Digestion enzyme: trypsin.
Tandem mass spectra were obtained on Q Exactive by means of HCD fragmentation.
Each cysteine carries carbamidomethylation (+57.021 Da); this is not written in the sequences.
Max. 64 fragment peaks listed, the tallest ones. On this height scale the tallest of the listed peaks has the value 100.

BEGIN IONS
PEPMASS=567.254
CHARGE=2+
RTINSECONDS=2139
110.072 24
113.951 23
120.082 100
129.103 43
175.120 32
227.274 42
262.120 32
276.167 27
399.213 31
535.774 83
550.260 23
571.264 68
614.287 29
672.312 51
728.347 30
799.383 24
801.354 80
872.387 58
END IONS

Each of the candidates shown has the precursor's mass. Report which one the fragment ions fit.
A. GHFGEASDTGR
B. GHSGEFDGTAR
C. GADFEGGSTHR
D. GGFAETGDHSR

Candidate D.

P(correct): 99%
Labelled peaks:
110.072 H immonium
120.082 F immonium
175.120 y1
262.120 b3
399.213 y3
571.264 y5
672.312 y6
801.354 y7
872.387 y8